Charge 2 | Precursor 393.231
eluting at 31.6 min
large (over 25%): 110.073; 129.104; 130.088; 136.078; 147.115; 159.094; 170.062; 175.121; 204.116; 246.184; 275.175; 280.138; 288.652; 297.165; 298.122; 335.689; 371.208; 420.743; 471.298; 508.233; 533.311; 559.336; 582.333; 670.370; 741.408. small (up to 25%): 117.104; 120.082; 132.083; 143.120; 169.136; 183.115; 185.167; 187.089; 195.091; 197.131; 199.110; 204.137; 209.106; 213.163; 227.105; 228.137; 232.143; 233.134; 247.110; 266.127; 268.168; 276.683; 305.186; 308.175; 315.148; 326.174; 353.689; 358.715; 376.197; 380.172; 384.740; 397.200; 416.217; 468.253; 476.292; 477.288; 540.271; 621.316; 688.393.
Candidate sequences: {"PEVVDVK": "likely, 75%"}
Measured neutral mass: 784.447 Da
Annotation:
y1: 147.115
y2: 246.184
y6: 688.393
b2: 227.105
b3: 326.174
b5: 540.271
y1-H2O: 129.104
y1-NH3: 130.088
a2: 199.110

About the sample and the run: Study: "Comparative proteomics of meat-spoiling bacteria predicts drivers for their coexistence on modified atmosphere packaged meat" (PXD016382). Sample details: material: bacterial cells; medium: meat simulation medium; time: exponential growth phase. For digestion, trypsin was used. Fragmentation by HCD; spectra measured on Q Exactive HF-X.